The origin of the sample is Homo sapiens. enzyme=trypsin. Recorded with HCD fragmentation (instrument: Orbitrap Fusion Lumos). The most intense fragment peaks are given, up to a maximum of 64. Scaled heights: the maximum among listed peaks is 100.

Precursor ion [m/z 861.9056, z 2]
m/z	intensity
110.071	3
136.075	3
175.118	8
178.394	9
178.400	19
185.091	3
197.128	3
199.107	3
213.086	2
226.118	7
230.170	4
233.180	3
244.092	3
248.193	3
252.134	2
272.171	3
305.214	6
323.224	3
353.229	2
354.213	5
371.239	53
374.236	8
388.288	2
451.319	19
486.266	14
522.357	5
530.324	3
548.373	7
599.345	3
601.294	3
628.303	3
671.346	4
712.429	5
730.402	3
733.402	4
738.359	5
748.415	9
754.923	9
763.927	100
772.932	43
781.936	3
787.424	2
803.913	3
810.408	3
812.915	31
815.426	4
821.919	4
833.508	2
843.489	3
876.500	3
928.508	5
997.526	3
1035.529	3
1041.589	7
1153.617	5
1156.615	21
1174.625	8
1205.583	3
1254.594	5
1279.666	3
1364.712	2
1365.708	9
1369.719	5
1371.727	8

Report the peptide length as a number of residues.
Peptide length = 12 residues.

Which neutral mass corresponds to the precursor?
It is 1721.797 Da, since (m/z − 1.00728) × 2 gives that value.

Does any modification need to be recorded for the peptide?
Yes. What should be reported: a TMTpro tag on the N-terminus, phosphorylation on S1 and phosphorylation on S4.

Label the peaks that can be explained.
m/z 175.118: y1
m/z 371.239: y3
m/z 486.266: y4
m/z 601.294: y5
m/z 815.426: y7
m/z 928.508: y8
m/z 628.303: b3
m/z 353.229: y3-H2O
m/z 354.213: y3-NH3
m/z 997.526: y9-H3PO4
m/z 1153.617: y11-H3PO4
m/z 530.324: b3-H3PO4
m/z 810.408: b5-H3PO4
m/z 1254.594: b9-H3PO4
m/z 812.915: parent-H3PO4 2+
m/z 305.214: whole tag

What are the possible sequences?
(tmtpro)-S(ph)GVS(ph)ITIDDPVR
Confidence in the match: 0.99

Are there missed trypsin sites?
No site was missed.

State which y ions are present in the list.
y1, y3, y4, y5, y7 and y8.

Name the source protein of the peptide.
Apoptotic chromatin condensation inducer in the nucleus (ACIN1, Q9UKV3), residues 987 to 998.